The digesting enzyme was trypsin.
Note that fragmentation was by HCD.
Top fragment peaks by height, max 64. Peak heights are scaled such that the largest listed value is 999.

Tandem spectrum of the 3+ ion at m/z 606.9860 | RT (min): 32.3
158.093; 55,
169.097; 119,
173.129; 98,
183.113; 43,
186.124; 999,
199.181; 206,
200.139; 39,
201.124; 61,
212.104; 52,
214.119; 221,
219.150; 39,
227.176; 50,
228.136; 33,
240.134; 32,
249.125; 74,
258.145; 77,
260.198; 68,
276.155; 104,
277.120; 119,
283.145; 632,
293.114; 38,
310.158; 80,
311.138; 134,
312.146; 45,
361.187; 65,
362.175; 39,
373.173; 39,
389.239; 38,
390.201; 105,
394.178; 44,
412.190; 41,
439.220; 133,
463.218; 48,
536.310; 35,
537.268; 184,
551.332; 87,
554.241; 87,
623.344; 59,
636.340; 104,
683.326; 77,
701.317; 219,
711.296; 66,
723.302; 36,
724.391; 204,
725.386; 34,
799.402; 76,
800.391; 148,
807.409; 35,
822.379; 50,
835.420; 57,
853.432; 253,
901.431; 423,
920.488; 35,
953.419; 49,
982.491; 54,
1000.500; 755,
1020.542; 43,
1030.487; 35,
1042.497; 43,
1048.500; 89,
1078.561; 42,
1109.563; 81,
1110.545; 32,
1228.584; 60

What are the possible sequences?
1. LLNLHSVNEYVFNEK	confident

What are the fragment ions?
- a2, 199.181
- b2, 227.176
- y2-H2O, 258.145
- y2, 276.155
- y5-NH3++, 310.158
- internal VFN, 361.187
- y3-NH3, 373.173
- b7++, 389.239
- y3, 390.201
- y4, 537.268
- y5, 636.340
- y11++, 683.326
- y6, 799.402
- y14++, 853.432
- b9, 1020.542
- y8, 1042.497
- y10, 1228.584
Probable second peptide in the scan: YFTVFDYEK (2+, m/z 606.29): b2 311.138, b3 412.190, y3 439.220, y5 701.317, y7 901.431, y8 1048.500